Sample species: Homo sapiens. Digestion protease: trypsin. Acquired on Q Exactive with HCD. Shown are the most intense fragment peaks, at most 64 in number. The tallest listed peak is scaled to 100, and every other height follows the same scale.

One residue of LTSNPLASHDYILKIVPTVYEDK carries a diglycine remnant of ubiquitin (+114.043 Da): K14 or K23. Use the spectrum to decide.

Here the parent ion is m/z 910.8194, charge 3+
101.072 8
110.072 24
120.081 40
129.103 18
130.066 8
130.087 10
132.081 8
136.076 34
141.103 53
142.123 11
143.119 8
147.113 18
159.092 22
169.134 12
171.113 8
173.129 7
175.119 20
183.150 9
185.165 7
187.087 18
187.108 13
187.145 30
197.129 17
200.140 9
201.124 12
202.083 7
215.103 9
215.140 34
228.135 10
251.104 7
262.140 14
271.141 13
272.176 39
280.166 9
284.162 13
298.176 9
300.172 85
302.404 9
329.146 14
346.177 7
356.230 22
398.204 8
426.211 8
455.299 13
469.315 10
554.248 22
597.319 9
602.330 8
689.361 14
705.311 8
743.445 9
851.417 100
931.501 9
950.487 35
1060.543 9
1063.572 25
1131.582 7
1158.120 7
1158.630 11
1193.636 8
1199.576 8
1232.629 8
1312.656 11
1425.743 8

LTSNPLASHDYILK[GG]IVPTVYEDK, modified at K14. The ion evidence from y7 at 851.417, y8 at 950.487 and y9 at 1063.572 matches a modified K14 and not a modification on K23.

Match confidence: near certain
Annotated peaks: 110.072 imm H, 129.103 y1-H2O, 130.087 y1-NH3, 136.076 imm Y, 147.113 y1, 173.129 int. TV-CO, 187.145 a2, 197.129 b2-H2O, 201.124 int. TV, 202.083 int. SN, 215.140 b2, 262.140 y2, 280.166 int. VPT-H2O, 284.162 b3-H2O, 298.176 int. VPT, 356.230 int. LK[GG], 398.204 b4-H2O, 426.211 y7^2+, 455.299 int. K[GG]IV, 469.315 int. ILK[GG], 554.248 y4, 705.311 int. PTVYED, 851.417 y7, 950.487 y8, 1063.572 y9, 1158.120 y19^2+, 1158.630 y19^2+ iso1, 1199.576 b11, 1312.656 b12, 1425.743 b13